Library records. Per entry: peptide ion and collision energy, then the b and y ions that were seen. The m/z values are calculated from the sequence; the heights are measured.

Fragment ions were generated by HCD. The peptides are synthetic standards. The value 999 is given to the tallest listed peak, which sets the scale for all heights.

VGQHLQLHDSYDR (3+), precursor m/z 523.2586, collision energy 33
157.097 <152> = b2
175.119 <440> = y1
285.156 <74> = b3
290.146 <30> = y2
332.182 <17> = b6 2+
396.667 <522> = y6 2+
422.215 <95> = b4
453.209 <228> = y3
457.254 <85> = b8 2+
514.767 <131> = b9 2+
517.239 <189> = y8 2+
535.299 <93> = b5
540.241 <647> = y4
558.283 <41> = b10 2+
573.781 <458> = y9 2+
642.310 <999> = y10 2+
655.268 <979> = y5
663.357 <162> = b6
697.328 <133> = b12 2+
706.339 <67> = y11 2+
734.850 <506> = y12 2+
776.441 <201> = b7
792.327 <400> = y6
905.411 <242> = y7
1033.470 <258> = y8
1146.554 <126> = y9
1283.613 <13> = y10

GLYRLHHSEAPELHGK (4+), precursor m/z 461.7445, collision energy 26
147.113 <17> = y1
171.100 <119> = y3 2+
204.134 <130> = y2
227.642 <301> = y4 2+
340.690 <342> = y6 2+
341.193 <505> = y3
365.189 <54> = b9 3+
368.853 <353> = y10 3+
370.714 <40> = b6 2+
376.208 <105> = y7 2+
388.868 <73> = b10 3+
439.243 <162> = b7 2+
454.277 <243> = y4
464.234 <21> = b12 3+
482.759 <101> = b8 2+
484.246 <100> = y9 2+
490.277 <16> = b4
547.281 <461> = b9 2+
552.775 <46> = y10 2+
558.622 <158> = y14 3+
566.622 <39> = b15 3+
582.799 <999> = b10 2+
603.361 <35> = b5
631.325 <14> = b11 2+
680.373 <242> = y6
695.847 <559> = b12 2+
740.420 <400> = b6
751.410 <73> = y7
752.389 <127> = b13 2+
877.479 <40> = b7
1164.591 <19> = b10

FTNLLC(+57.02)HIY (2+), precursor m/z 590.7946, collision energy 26
182.081 <404> = y1
249.123 <517> = b2
295.165 <128> = y2
363.166 <327> = b3
432.224 <237> = y3
443.716 <102> = b7 2+
466.737 <91> = y7 2+
476.250 <222> = b4
500.258 <112> = b8 2+
517.260 <89> = y8 2+
589.334 <84> = b5
592.255 <572> = y4
705.339 <749> = y5
818.423 <348> = y6
886.424 <167> = b7
932.466 <999> = y7
999.508 <147> = b8
1033.514 <297> = y8

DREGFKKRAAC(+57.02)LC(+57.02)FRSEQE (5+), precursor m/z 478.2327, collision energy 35
148.060 <985> = y1
272.135 <32> = b2
276.119 <8> = y2
339.858 <11> = b8 3+
387.216 <60> = b10 3+
401.178 <64> = b3
431.233 <180> = b7 2+
440.559 <835> = b11 3+
458.199 <68> = b4
478.254 <999> = b12 3+
509.283 <27> = b8 2+
531.598 <179> = b13 3+
544.802 <23> = b9 2+
552.264 <43> = y13 3+
580.320 <115> = b10 2+
605.268 <112> = b5
632.654 <94> = b15 3+
660.336 <178> = b11 2+
661.665 <69> = b16 3+
704.679 <334> = b17 3+
706.007 <46> = y17 3+
716.878 <132> = b12 2+